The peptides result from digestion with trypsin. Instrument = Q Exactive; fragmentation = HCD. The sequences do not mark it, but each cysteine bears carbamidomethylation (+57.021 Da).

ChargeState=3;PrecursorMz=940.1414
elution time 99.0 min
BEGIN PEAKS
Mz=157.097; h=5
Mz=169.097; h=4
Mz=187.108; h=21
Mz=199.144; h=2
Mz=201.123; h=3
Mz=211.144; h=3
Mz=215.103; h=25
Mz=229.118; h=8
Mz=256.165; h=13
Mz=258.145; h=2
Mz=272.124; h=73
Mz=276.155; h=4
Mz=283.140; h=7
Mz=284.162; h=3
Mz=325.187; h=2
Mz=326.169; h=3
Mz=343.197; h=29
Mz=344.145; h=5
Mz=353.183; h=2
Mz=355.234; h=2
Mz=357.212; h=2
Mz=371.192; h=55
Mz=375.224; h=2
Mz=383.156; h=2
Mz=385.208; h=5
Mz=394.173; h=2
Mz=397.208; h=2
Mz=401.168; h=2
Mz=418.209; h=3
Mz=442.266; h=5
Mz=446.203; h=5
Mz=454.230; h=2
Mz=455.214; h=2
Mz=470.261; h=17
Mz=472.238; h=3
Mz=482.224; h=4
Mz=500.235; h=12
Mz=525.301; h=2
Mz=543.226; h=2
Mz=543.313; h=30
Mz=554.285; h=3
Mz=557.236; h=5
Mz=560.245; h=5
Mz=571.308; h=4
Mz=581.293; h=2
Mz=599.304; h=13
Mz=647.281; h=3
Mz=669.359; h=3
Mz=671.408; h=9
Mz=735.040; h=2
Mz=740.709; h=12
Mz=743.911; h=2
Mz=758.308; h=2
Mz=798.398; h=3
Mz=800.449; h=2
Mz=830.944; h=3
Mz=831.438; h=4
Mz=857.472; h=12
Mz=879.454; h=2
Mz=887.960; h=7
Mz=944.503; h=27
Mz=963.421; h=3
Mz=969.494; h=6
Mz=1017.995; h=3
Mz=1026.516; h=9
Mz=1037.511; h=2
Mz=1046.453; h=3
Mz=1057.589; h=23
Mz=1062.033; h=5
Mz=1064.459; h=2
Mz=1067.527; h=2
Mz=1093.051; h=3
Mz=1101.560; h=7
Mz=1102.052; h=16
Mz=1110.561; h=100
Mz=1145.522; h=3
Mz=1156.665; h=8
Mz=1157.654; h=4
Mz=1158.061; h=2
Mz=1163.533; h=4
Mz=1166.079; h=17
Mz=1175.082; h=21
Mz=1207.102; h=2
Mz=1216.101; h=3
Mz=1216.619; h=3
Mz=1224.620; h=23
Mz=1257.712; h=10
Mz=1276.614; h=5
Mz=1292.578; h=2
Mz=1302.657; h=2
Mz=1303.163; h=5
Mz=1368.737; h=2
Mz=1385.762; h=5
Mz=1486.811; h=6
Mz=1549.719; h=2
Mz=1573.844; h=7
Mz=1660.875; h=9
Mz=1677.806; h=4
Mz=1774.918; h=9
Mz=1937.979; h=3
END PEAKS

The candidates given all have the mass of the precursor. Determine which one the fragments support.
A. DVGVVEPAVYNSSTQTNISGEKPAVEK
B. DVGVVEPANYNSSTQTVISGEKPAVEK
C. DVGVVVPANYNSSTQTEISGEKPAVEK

Candidate B. For the b and y ions, the match counts are 19 for A, 31 for B and 15 for C.

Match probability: 0.99
What each peak is: y(21)^2 1110.561, b(3) 272.124, b(4) 371.192, y(5) 543.313, a(4) 343.197, y(9) 944.503, b(2) 215.103, y(10) 1057.589, y(23)^2 1224.620, a(2) 187.108, y(22)^2 1175.082, b(5) 470.261, y(22)-H2O^2 1166.079, y(21)-NH3^2 1102.052, b(6) 599.304, VGV internal 256.165, y(8) 857.472, y(12) 1257.712, y(19)^2 1026.516, y(17) 1774.918, y(6) 671.408, y(16) 1660.875, VE internal 229.118, y(11) 1156.665, y(17)^2 887.960, y(21)-H2O^2 1101.560, PAN internal 283.140, y(15) 1573.844, y(18)^2 969.494, y(14) 1486.811, VG internal 157.097, a(5) 442.266, y(20)^2 1062.033, GVVE internal 385.208, y(25)^2+i 1303.163, y(13) 1385.762, PANYN internal 560.245, PANY internal 446.203, a(6) 571.308, PA internal 169.097, y(2) 276.155, TV internal 201.123, PANYNS internal 647.281, y(16)^2 830.944, y(19)-NH3^2 1017.995, y(23)-NH3^2 1216.101, y(18) 1937.979, VEP internal 326.169, y(3) 375.224, VEPA internal 397.208, y(2)-H2O 258.145, b(6)-H2O 581.293, y(3)-H2O 357.212, b(4)-H2O 353.183, VGVV internal 355.234, VV internal 199.144, y(5)-H2O 525.301, y(25)^2 1302.657, y(14)^2 743.911, y(13)-NH3 1368.737, y(17)-NH3^2 879.454, y(7) 800.449